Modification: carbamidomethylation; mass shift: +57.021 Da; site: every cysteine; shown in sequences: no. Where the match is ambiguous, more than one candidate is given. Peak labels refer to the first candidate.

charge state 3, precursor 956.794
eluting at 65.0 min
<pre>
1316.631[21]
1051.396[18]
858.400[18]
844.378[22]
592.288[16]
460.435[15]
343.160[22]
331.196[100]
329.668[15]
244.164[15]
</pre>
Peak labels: 331.20 = y3 +PSK | 1316.63 = y13 | 343.16 = b3 +VDQ | 844.38 = b7
Suggested sequence: VDQWSDLPDPGQTIGQQEAAQSSVPSK - 0.60

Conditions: Biological source: Aspergillus brasiliensis CBS 101740. Shotgun proteomics compared Aspergillus brasiliensis conidia exposed to a high-fluence pulsed-light treatment (xenon lamp) with untreated conidia, to assess molecular alterations such as oxidative damage. Four biological replicates per condition, label-free. Conditions of this sample: strain: CBS 101740; material: conidia; treatment: untreated control; dose: 0 J/cm2. Proteins were digested with trypsin. MS instrument: Q Exactive HF.